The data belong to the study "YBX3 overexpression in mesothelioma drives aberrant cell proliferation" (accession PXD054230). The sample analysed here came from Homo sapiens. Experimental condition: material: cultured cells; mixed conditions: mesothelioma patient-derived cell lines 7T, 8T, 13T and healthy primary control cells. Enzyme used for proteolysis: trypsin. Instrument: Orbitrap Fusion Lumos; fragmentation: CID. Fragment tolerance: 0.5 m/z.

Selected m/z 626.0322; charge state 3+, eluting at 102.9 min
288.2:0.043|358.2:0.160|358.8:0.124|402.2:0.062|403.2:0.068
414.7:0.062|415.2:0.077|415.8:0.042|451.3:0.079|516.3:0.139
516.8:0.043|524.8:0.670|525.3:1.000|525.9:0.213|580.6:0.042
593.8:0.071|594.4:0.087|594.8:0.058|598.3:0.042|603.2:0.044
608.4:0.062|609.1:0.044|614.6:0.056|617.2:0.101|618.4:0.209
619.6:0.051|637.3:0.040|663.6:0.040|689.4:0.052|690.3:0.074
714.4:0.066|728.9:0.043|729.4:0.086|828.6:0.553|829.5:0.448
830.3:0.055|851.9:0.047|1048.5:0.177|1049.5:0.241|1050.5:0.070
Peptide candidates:
* (+304.21)-ISLPLPNFSSLN(+0.98)LR - 0.85
Modified residues: a TMTpro tag on the N-terminus and deamidation on N12
Chemical formula: C80[13C]7H143N19[15N]2O24
Mass error: -2.3 ppm
Explained intensity: 41%
Bonds covered: 8 of 13
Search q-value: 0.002
Protein match: Vimentin (VIM, P08670)
Location: 411-424
Species: Homo sapiens
Neutral mass: 1875.075 Da
Residues the ladder does not order: I1-L3, P6-F8, L13-R14
Assigned peaks:
ion	m/z
y9 2+	524.8
b5	828.6
b3	618.4
y9	1048.5
b4 2+	358.2
y4	516.3
y6	690.3
b8 2+	593.8
y3	403.2
b3 13C	619.6
y5	603.2
y2	288.2
b9 2+	637.3